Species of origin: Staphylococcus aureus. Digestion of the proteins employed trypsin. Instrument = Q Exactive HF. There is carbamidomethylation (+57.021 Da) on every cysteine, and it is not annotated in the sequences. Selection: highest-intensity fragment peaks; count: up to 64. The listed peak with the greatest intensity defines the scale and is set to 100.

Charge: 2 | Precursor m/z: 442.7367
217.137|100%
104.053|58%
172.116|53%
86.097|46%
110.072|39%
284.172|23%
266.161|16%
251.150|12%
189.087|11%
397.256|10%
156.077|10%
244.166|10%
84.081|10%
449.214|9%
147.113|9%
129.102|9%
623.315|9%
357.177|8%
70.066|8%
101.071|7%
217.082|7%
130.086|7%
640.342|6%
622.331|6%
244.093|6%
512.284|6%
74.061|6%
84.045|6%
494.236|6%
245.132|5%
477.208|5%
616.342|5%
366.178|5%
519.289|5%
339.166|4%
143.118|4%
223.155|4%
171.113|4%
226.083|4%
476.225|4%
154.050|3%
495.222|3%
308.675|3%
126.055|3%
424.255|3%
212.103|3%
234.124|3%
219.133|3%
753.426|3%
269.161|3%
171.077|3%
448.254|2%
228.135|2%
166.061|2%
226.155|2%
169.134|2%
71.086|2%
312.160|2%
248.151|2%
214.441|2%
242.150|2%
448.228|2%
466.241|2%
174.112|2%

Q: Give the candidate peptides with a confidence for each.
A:
  MIQDLHK, probability 99%

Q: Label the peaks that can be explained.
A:
mz,ion
84.045,immonium Q-NH3
84.081,immonium K-NH3
86.097,immonium L/I
101.071,immonium Q
104.053,immonium M
110.072,immonium H
129.102,y(1)-H2O+
130.086,y(1)-NH3+
147.113,y(1)+
217.137,a(2)+
223.155,int. LH-CO
242.150,int. IQ
244.093,int. QD
245.132,b(2)+
251.150,int. LH
266.161,y(2)-H2O+
284.172,y(2)+
312.160,y(5)-NH3++
357.177,int. IQD
366.178,int. DLH
397.256,y(3)+
494.236,int. QDLH
512.284,y(4)+
622.331,y(5)-H2O+
623.315,y(5)-NH3+
640.342,y(5)+
753.426,y(6)+

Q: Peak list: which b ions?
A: b2.

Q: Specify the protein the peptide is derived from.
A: Ribosome-binding factor A (rbfA, P65966), residues 107 to 113.

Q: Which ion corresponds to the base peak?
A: mz=217.137; ion=a(2)+; description=the first 2 residues (MI), charge 1+, minus CO

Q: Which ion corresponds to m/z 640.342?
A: For m/z 640.342, the assignment is y(5)+: the last 5 residues (QDLHK), charge 1+.